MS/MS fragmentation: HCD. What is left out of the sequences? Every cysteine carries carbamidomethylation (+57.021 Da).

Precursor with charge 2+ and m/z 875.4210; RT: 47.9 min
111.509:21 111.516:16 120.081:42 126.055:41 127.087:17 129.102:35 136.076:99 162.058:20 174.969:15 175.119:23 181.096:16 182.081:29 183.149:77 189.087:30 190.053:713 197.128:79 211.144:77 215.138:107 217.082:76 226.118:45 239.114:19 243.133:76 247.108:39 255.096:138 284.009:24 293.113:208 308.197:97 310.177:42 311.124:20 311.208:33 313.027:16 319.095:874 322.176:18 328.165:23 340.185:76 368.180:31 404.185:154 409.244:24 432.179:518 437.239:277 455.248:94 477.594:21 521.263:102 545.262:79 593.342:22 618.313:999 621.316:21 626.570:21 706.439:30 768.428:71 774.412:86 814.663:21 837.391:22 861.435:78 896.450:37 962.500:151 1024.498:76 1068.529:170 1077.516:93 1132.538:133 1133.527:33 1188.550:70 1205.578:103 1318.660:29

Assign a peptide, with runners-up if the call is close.
[+42.0106]-M[+15.9949]ELIQDTSRPPLEY (0.99)

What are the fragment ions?
immonium Y	136.076
a1	162.058
y1	182.081
int(PL-CO)	183.149
int(TS)	189.087
b1	190.053
int(PL)	211.144
int(EL-CO)	215.138
int(DT)	217.082
int(EL)	243.133
b2-CH4SO	255.096
y2-H2O	293.113
int(PPL)	308.197
y2	311.124
b2	319.095
int(PLE-H2O)	322.176
int(PLE)	340.185
b3-CH4SO	368.180
a3	404.185
b3	432.179
int(PPLE)	437.239
y4	521.263
b4	545.262
y5	618.313
y6	774.412
y8	962.500
b9-CH4SO	1068.529
y9	1077.516
b9	1132.538
y10-NH3	1188.550
y10	1205.578
y11	1318.660

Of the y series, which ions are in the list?
y1, y2, y4, y5, y6, y8, y9, y10 and y11.

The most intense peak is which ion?
The peak at m/z 618.313 is y5: the last 5 residues (PPLEY), charge 1+.

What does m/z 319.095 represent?
The ion at m/z 319.095 is b2, corresponding to the first 2 residues (ME), charge 1+.